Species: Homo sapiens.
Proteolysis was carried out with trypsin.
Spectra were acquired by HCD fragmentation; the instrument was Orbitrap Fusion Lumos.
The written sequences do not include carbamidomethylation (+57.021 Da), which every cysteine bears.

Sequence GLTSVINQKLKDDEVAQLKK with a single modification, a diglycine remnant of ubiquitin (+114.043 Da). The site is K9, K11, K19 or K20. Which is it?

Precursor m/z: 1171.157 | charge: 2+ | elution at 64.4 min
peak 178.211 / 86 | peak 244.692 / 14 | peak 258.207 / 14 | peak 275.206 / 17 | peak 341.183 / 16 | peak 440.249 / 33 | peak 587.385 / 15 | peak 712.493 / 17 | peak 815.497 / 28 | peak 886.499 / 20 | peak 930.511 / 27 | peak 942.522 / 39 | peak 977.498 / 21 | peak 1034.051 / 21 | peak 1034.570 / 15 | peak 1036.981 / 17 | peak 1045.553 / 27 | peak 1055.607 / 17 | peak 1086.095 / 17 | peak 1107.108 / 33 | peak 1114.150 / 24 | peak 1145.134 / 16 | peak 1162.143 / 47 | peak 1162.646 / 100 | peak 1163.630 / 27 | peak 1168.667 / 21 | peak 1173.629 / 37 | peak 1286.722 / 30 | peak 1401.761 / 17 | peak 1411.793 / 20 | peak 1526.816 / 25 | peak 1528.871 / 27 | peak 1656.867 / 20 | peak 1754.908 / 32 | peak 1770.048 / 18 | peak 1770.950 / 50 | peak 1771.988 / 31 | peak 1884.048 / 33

K9, not K11, is consistent with b10 at 1168.667, y10 at 1173.629 and y11 at 1286.722. What is seen for y10 at 1173.629, y11 at 1286.722 and b15 at 1754.908 fits K9 and does not fit K19. For y10 at 1173.629, y11 at 1286.722 and b15 at 1754.908, K9 gives a match and placement on K20 gives none. Result: site K9, GLTSVINQK(+114.04)LKDDEVAQLKK.

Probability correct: 0.99
Peaks accounted for: {"1162.646": "precursor-NH3^2", "1770.950": "y14", "1162.143": "precursor-H2O^2", "942.522": "y15^2", "1173.629": "y10", "1884.048": "y15", "440.249": "b5-H2O", "1754.908": "b15", "1286.722": "y11", "815.497": "y7", "1528.871": "y12", "1045.553": "y9", "930.511": "y8", "1526.816": "b13", "1168.667": "b10", "1034.051": "b18^2", "977.498": "b17^2", "1411.793": "b12", "1086.095": "y18^2", "275.206": "y2", "341.183": "b4-H2O", "587.385": "y5"}